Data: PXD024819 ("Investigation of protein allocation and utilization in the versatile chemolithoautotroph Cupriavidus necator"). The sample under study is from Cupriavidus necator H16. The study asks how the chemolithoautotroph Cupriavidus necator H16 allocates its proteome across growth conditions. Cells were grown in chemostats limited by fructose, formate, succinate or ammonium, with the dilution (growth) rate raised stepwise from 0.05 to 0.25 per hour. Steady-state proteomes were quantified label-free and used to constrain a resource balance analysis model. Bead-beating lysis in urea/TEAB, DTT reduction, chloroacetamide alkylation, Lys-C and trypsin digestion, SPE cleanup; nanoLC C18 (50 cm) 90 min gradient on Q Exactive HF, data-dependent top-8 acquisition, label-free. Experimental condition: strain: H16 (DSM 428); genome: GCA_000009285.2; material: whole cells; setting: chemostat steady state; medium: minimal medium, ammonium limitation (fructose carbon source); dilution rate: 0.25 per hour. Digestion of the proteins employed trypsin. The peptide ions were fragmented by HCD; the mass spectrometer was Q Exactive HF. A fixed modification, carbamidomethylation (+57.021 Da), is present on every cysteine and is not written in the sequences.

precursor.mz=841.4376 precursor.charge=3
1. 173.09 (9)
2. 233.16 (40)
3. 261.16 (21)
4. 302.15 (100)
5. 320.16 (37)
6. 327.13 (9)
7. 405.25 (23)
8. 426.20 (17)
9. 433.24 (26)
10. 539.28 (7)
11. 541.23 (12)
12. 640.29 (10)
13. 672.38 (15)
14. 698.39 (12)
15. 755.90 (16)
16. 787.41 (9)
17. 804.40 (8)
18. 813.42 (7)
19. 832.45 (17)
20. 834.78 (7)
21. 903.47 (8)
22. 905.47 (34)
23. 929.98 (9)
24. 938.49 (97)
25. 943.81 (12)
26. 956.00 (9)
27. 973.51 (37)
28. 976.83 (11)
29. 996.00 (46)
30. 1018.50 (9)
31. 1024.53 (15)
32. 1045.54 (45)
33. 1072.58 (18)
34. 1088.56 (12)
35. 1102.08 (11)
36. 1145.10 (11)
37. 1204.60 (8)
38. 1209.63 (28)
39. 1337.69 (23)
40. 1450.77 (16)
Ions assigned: 672.38 (y6), 787.41 (y7), 973.51 (y9), 1072.58 (y10), 1209.63 (y11), 1337.69 (y12), 1450.77 (y13), 832.45 (y15++), 938.49 (y17++), 996.00 (y18++), 1045.54 (y19++), 1102.08 (y20++), 173.09 (b2), 320.16 (b3), 433.24 (b4), 929.98 (y17-NH3++), 302.15 (b3-H2O), 405.25 (a4), 233.16 (internal-FI-CO), 261.16 (internal-FI), 327.13 (internal-PDN), 426.20 (internal-PDNV), 539.28 (internal-PDNVI)
Top hit: ATFIVDPDNVIQHVSVN[+0.9840]NLNVGR (95%)
Chemical formula: C110H176N32O36
Monoisotopic mass: 2521.2925 Da
Intensity explained: 77%
Bonds covered: 13 of 22
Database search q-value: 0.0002
Protein: Alkyl hydroperoxide reductase C (H16_A1460, Q0KBM6)
Organism: Cupriavidus necator
Measured neutral mass: 2521.291 Da
Order taken from the database: A1-T2, P7-D8, N9-V10, S15-V16, N18-R23